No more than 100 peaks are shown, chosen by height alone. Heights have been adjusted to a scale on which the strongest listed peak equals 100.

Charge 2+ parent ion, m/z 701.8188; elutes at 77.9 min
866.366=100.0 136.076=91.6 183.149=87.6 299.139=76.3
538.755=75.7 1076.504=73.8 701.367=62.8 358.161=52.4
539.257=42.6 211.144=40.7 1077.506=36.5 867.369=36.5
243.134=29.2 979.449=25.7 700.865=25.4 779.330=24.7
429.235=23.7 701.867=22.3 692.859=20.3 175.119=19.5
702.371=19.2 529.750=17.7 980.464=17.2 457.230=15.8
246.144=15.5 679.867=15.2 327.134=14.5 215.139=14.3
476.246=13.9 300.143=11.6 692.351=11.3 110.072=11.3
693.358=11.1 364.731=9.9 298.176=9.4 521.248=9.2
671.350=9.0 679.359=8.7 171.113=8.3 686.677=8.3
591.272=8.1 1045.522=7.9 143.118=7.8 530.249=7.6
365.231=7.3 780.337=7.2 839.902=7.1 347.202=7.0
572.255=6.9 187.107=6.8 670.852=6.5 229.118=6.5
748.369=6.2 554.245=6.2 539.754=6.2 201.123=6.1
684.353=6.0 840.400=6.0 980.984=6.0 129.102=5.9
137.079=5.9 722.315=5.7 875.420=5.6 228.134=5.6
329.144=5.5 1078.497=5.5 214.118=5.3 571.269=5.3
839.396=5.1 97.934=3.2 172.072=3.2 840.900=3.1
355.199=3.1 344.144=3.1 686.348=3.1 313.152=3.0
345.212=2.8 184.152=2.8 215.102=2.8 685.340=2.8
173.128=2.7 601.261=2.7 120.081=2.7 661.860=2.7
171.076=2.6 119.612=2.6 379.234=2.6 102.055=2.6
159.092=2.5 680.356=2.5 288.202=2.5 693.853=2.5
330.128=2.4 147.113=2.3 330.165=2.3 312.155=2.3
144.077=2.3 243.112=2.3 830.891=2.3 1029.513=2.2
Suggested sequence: YYPLSGMDEATR - 99%
Modifications: none; Molecular formula: C61H91N15O21S; Cleavages seen: 9 of 11; Order not shown by the fragments: A10-T11
Explained peaks: 175.119 y(1), 347.202 y(3), 476.246 y(4), 591.272 y(5), 722.315 y(6), 779.330 y(7), 866.366 y(8), 979.449 y(9), 1076.504 y(10), 538.755 y(10)^2+, 327.134 b(2), 529.750 y(10)-18^2+, 299.139 a(2), 173.128 internal-LS-28, 183.149 internal-PL-28, 201.123 internal-LS, 211.144 internal-PL, 298.176 internal-PLS, 355.199 internal-PLSG, 601.261 internal-PLSGMD, 102.055 immonium E, 136.076 immonium Y, 137.079 immonium Y isotope, 184.152 internal-PL-28 isotope, 300.143 a(2) isotope, 530.249 y(10)-18^2+ isotope, 539.257 y(10)^2+ isotope, 539.754 y(10)^2+ 2nd isotope, 780.337 y(7) isotope, 867.369 y(8) isotope, 1077.506 y(10) isotope

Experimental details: The specimen is from Nematostella vectensis. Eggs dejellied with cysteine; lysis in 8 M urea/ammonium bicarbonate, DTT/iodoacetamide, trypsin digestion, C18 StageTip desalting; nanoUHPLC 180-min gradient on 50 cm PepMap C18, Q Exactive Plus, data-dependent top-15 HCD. Proteins were proteolysed with trypsin. Fragmentation type: HCD.